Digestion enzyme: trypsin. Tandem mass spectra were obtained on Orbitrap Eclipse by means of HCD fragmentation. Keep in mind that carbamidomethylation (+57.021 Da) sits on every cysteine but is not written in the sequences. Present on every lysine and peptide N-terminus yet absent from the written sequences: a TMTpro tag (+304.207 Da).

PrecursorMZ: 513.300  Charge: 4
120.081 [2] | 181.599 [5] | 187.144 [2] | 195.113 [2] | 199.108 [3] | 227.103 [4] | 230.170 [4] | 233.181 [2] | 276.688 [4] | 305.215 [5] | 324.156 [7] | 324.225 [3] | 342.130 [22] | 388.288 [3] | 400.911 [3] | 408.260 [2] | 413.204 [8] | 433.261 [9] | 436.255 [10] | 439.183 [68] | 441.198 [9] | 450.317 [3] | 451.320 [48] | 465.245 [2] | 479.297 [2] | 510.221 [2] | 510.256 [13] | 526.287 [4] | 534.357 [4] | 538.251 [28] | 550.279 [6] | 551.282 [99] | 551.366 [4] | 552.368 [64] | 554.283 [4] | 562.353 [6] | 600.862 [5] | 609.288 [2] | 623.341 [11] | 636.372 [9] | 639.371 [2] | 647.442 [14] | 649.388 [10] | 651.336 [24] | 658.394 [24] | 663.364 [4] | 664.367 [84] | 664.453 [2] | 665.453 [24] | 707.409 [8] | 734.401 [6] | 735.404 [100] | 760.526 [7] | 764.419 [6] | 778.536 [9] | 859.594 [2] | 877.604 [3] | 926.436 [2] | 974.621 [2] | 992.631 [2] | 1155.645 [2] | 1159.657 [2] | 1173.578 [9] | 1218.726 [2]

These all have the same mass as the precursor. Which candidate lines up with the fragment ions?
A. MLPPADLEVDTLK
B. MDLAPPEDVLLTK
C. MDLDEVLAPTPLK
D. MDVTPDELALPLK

Answer: B (MDLAPPEDVLLTK).

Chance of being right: 0.99
Ion assignments:
ion	m/z
b4	735.404
b2	551.282
b3	664.367
internal PPED	439.183
y2	552.368
y1	451.320
internal PPEDV	538.251
y9(2+)	658.394
internal PPEDVL	651.336
y3	665.453
internal PED	342.130
y3-18	647.442
y9-18(2+)	649.388
b1	436.255
b8	1173.578
a3	636.372
internal PEDV	441.198
y4	778.536
a4	707.409
internal PPE	324.156
y4-18	760.526
y8-18(2+)	600.862
intact tag	305.215
y2(2+)	276.688
internal PE	227.103
internal PEDVL	554.283
y2-18	534.357
y5	877.604
y3-18(2+)	324.225
internal PE-28	199.108
y6-18	974.621
y8	1218.726
y6	992.631
internal PP	195.113
y5-18	859.594
a1	408.260